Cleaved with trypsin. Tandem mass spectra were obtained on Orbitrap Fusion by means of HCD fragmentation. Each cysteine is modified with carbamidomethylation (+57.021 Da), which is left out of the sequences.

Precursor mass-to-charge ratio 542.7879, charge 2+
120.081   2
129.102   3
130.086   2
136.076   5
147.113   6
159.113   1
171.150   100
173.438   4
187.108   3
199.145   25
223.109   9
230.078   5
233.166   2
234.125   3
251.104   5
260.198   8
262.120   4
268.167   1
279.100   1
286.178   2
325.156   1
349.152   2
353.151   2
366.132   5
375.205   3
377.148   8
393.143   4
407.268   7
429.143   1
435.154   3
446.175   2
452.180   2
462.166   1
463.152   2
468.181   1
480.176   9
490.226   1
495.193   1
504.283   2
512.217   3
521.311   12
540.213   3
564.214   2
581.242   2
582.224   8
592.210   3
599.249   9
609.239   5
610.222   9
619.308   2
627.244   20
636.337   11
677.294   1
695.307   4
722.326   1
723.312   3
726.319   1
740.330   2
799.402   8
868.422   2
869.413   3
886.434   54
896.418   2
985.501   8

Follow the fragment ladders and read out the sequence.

From precursor m/z 542.7879 and charge 2+, the neutral mass comes to 1083.561 Da.

y ladder, starting at 19.018 for water plus a proton, read from the C-terminus:
y1 147.113: +128.095 = K
y2 260.198: +113.085 = L/I
y3 407.268: +147.070 = F
y4 521.311: +114.043 = N
y5 636.337: +115.026 = D
y6 799.402: +163.065 = Y
y7 886.434: +87.032 = S
y8 985.501: +99.067 = V
Last y ion to whole peptide (MH+): 99.07 = V

From a start of one proton (1.007), the b ions read from the N-terminal end:
b2 199.145: +198.138 = possibly V + V
b3 286.178: +87.033 = S

The matching peptide is VVSYDNFIK; 1083.560 Da is its calculated mass. These steps cannot tell L from I.

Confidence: confident
Fragment annotation: 171.15 a2+ | 886.43 y7+ | 199.15 b2+ | 521.31 y4+ | 636.34 y5+ | 223.11 internal-SY-CO | 480.18 internal-SYDN | 799.40 y6+ | 985.50 y8+ | 260.20 y2+ | 377.15 internal-DNF | 407.27 y3+ | 147.11 y1+ | 251.10 internal-SY | 230.08 internal-DN | 366.13 internal-SYD | 136.08 immonium Y | 262.12 internal-NF | 393.14 internal-YDN | 869.41 y7-NH3+ | 129.10 y1-H2O+ | 234.13 internal-NF-CO | 540.21 internal-YDNF | 375.21 internal-NFI | 187.11 internal-VS | 130.09 y1-NH3+ | 504.28 y4-NH3+ | 868.42 y7-H2O+ | 619.31 y5-NH3+ | 286.18 b3+ | 120.08 immonium F | 159.11 internal-VS-CO | 268.17 b3-H2O+ | 279.10 internal-YD